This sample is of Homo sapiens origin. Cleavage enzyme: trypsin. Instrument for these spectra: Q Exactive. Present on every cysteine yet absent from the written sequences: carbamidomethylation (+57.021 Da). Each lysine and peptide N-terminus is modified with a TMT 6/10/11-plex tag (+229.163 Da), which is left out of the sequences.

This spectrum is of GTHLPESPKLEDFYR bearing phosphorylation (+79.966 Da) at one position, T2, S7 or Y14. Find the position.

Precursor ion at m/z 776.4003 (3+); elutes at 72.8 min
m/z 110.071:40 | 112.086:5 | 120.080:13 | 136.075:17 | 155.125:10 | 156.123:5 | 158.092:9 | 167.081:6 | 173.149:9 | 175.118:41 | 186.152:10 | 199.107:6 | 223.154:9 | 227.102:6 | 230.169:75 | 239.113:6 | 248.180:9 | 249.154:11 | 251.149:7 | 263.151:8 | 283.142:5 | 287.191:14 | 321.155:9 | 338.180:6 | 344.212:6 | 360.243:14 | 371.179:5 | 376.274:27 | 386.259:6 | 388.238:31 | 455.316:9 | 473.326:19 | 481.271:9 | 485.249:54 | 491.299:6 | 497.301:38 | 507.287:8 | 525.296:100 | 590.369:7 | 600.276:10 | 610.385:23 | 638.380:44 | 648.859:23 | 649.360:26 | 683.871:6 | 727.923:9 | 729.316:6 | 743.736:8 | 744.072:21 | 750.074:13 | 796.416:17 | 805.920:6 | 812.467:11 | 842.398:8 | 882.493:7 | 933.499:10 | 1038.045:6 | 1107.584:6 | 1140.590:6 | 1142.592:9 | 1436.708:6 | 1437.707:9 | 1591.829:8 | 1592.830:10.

The ion evidence from b2 at 388.238, b3 at 525.296 and b4 at 638.380 matches a modified S7 and not a modification on T2. A fit to y3 at 485.249, y4 at 600.276 and y8²⁺ at 648.859 is obtained with S7 and not with Y14. The residue carrying it is S7: GTHLPES(ph)PKLEDFYR.

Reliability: almost certain
Fragment annotation: 175.118 = y1 +R; 338.180 = y2 +Y; 485.249 = y3 +F; 600.276 = y4 +D; 729.316 = y5 +E; 842.398 = y6 +L; 648.859 = y8²⁺ +PK; 287.191 = b1 +G; 388.238 = b2 +T; 525.296 = b3 +H; 263.151 = b3²⁺; 638.380 = b4 +L; 158.092 = y1-NH3; 321.155 = y2-NH3; 1591.829 = y11-H3PO4; 796.416 = y11-H3PO4²⁺; 507.287 = b3-H2O; 933.499 = b7-H3PO4; 360.243 = a2; 497.301 = a3; 610.385 = a4; 743.736 = parent-H3PO4³⁺; 199.107 = int. PE-CO; 223.154 = int. HL-CO; 227.102 = int. PE; 239.113 = int. TH; 251.149 = int. HL; 455.316 = int. PK; 812.467 = int. PKLED; 110.071 = H immonium; 112.086 = R-NH3 immonium; 120.080 = F immonium; 136.075 = Y immonium; 230.169 = tag ion; 649.360 = y8²⁺+i; 744.072 = parent-H3PO4³⁺+i; 1592.830 = y11-H3PO4+i